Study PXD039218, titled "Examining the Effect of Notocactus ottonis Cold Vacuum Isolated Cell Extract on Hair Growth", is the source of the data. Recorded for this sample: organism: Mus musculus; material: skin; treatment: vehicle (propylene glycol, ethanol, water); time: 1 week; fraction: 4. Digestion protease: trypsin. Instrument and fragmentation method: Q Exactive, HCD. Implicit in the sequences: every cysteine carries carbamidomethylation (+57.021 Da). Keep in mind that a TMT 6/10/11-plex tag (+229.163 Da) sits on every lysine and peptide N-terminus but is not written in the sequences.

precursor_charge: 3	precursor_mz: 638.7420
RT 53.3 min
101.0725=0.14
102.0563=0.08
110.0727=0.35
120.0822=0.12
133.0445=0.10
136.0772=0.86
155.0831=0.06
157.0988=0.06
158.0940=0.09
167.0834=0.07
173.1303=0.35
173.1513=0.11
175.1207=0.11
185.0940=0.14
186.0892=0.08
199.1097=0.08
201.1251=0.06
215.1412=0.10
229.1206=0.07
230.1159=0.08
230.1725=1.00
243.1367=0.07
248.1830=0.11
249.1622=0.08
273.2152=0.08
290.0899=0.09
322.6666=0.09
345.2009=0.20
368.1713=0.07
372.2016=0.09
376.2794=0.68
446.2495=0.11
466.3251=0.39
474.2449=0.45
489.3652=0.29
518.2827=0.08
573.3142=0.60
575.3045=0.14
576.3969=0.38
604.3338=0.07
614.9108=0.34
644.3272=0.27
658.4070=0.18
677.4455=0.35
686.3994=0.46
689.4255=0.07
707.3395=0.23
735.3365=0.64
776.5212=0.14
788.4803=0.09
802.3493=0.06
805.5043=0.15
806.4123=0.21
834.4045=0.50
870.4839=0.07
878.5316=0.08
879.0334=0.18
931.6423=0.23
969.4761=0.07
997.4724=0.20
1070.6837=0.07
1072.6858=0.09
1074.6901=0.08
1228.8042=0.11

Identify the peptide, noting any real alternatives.
DEVIPSLPTKK - near certain, 99%

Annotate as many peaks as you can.
y1 376.2794 | y4 931.6423 | y4^2 466.3251 | y7 1228.8042 | y7^2 614.9108 | b1 345.2009 | b2 474.2449 | b3 573.3142 | b4 686.3994 | b6 870.4839 | a2 446.2495 | a4 658.4070 | imm. E 102.0563 | whole tag 230.1725
Probable co-eluting peptide: GSGSGCVYLQTSLK (3+), giving y2 489.3652 | b4 518.2827 | b5 575.3045 | y3 576.3969 | y4 677.4455 | b6 735.3365 | y5 805.5043 | b7 834.4045 | b8 997.4724